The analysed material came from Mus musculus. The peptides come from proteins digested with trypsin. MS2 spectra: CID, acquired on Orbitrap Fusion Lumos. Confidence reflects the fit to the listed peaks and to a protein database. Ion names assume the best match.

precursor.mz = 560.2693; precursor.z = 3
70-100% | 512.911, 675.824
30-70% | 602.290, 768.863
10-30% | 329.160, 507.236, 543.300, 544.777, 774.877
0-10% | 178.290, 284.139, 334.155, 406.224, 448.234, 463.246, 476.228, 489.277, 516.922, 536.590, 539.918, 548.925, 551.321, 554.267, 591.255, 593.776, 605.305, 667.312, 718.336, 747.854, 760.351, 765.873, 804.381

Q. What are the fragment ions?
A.
- 406.22: y7++
- 463.25: y8++ +N
- 544.78: y9++ +Y
- 602.29: y10++ +D
- 675.82: y11++ +F
- 768.86: y12++ +W
- 512.91: y12+++
- 804.38: y13++ +A
- 536.59: y13+++
- 329.16: b3+ +AAW
- 476.23: b4+ +F
- 591.26: b5+ +D
- 593.78: y10-NH3++
- 667.31: y11-NH3++
- 760.35: y12-NH3++
- 448.23: a4+
- 554.27: prec-H2O+++
- 334.16: WF internal

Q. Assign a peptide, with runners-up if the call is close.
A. AAWFDYNSVHAIER (confident, 99%)